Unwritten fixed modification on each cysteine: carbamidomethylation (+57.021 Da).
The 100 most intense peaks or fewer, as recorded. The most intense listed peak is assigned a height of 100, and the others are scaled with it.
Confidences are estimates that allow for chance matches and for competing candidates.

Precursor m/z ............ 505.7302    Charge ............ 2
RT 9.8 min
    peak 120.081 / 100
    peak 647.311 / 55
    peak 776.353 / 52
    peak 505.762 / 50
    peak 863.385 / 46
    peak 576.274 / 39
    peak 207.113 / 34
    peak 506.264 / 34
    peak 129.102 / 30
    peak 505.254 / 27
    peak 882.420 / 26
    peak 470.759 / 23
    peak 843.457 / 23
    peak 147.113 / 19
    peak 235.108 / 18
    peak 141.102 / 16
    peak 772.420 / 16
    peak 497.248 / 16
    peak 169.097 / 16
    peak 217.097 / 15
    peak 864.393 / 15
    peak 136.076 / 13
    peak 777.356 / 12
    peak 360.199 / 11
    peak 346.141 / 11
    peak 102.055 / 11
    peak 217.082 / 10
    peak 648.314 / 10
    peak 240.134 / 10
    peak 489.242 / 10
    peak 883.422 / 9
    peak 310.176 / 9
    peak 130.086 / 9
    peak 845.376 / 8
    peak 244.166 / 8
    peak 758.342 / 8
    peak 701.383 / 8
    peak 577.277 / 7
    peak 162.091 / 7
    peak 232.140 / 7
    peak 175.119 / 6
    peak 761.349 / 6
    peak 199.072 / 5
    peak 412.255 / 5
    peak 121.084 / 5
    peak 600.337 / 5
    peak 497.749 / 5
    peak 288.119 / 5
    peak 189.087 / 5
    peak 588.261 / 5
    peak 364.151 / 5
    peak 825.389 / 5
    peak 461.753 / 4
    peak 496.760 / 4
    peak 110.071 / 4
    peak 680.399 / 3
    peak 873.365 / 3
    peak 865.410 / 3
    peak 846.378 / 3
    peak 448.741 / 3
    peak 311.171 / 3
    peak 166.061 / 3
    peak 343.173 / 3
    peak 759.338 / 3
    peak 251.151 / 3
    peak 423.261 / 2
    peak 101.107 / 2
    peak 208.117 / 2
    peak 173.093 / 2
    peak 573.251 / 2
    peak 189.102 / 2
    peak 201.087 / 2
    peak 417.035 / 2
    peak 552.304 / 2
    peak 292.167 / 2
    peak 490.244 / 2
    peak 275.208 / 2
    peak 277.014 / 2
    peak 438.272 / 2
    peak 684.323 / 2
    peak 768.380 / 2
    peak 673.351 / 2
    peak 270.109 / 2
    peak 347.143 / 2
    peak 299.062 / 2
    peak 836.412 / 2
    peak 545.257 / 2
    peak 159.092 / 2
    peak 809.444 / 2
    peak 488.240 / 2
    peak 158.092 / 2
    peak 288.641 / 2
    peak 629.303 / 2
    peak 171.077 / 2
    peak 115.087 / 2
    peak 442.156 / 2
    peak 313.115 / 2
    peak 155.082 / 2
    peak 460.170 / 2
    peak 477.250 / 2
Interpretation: FSEASEQGR
Estimated probability: 99%
Chemical formula: C41H63N13O17; Calculated mass: 1009.4465 Da; Error: -0.6 ppm; Intensity explained: 53%; Bond coverage: 8 of 8; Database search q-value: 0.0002; Species: Streptomyces albidoflavus
Interpreted peaks: 102.055 (E immonium) | 120.081 (F immonium) | 121.084 (F immonium iso1) | 158.092 (y1-NH3+) | 173.093 (int EA-CO) | 175.119 (y1+) | 189.087 (int SE-CO) | 199.072 (int SE-H2O) | 201.087 (int EA) | 207.113 (a2+) | 208.117 (a2+ iso1) | 217.082 (int SE) | 217.097 (b2-H2O+) | 232.140 (y2+) | 235.108 (b2+) | 270.109 (int SEA-H2O) | 288.119 (int SEA) | 288.641 (y5++) | 343.173 (y3-NH3+) | 346.141 (b3-H2O+) | 347.143 (b3-H2O+ iso1) | 360.199 (y3+) | 364.151 (b3+) | 489.242 (y4+) | 490.244 (y4+ iso1) | 576.274 (y5+) | 577.277 (y5+ iso1) | 629.303 (y6-H2O+) | 647.311 (y6+) | 648.314 (y6+ iso1) | 758.342 (y7-H2O+) | 776.353 (y7+) | 777.356 (y7+ iso1) | 845.376 (y8-H2O+) | 846.378 (y8-H2O+ iso1) | 863.385 (y8+) | 864.393 (y8+ iso1)
Likely also present: APAATSTPAPK, 2+, precursor 506.28. Ions: 147.113 (y1+) | 169.097 (b2+) | 240.134 (b3+) | 244.166 (y2+) | 311.171 (b4+) | 412.255 (y4+) | 600.337 (y6+) | 701.383 (y7+) | 772.420 (y8+) | 843.457 (y9+)

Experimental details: Proteins were cut into peptides with trypsin. Fragmentation by HCD; spectra measured on Orbitrap Exploris 480.